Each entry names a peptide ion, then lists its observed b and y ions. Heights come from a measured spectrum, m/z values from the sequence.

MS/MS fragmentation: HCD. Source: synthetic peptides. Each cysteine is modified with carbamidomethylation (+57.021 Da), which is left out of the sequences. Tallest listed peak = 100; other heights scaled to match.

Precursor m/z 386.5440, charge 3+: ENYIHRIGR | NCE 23
175.119 1 y1
232.140 2 y2
244.093 8 b2
251.166 22 y4(2+)
319.696 100 y5(2+)
345.224 6 y3
376.238 70 y6(2+)
407.156 3 b3
457.770 85 y7(2+)
514.791 36 y8(2+)

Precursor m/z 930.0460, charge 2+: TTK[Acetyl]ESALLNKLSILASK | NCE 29
147.113 31 y1
234.145 100 y2
305.182 95 y3
373.208 35 b3
418.266 65 y4
502.251 48 b4
531.350 12 y5
589.283 13 b5
618.382 58 y6
660.320 37 b6
679.424 16 y13(2+)
731.466 28 y7
773.404 28 b7
828.998 44 y15(2+)
859.561 17 y8
886.488 32 b8
973.604 75 y9
1086.688 67 y10
1199.772 57 y11
1241.710 29 b11
1270.809 32 y12
1357.841 62 y13
1486.884 30 y14

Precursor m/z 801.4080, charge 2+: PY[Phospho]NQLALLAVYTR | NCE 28
175.119 10 y1
276.167 7 y2
341.090 56 b2
439.230 45 y3
455.133 34 b3
538.298 24 y4
583.191 52 b4
609.336 57 y5
696.275 32 b5
722.420 45 y6
767.312 27 b6
835.504 55 y7
880.396 19 b7
906.541 100 y8
993.481 10 b8
1019.625 56 y9
1064.518 8 b9
1147.683 10 y10
1163.586 7 b10
1261.726 44 y11

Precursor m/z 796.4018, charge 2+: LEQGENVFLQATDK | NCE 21
147.113 3 y1
243.134 18 b2
262.140 7 y2
363.187 12 y3
371.193 18 b3
428.214 4 b4
434.225 24 y4
557.257 9 b5
562.283 21 y5
671.299 5 b6
675.338 100 y12(2+)
739.860 9 y13(2+)
770.368 19 b7
822.436 46 y7
917.436 6 b8
921.504 10 y8
1030.520 5 b9
1035.547 16 y9
1158.579 5 b10
1164.589 6 y10
1221.611 24 y11
1229.616 3 b11
1330.664 1 b12
1349.670 9 y12

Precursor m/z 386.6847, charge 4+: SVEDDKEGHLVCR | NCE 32
175.119 25 y1
187.108 21 b2
274.155 5 y4(2+)
316.150 2 b3
333.512 7 y8(3+)
335.150 41 y2
342.684 21 y5(2+)
371.195 16 y6(2+)
371.854 12 y9(3+)
410.196 10 y10(3+)
434.218 100 y3
435.716 16 y7(2+)
453.210 2 y11(3+)
499.764 19 y8(2+)
547.302 94 y4
557.277 19 y9(2+)
614.791 18 y10(2+)
679.312 9 y11(2+)
684.361 11 y5
741.382 34 y6
870.425 24 y7

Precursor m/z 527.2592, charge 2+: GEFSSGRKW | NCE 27
187.071 26 b2
205.097 5 y1
317.177 2 y5(2+)
333.192 2 y2
334.140 10 b3
360.693 13 y6(2+)
421.172 4 b4
425.214 7 b8(2+)
434.227 100 y7(2+)
498.749 7 y8(2+)
546.315 14 y4
633.347 30 y5
720.379 59 y6
849.421 10 b8
867.447 37 y7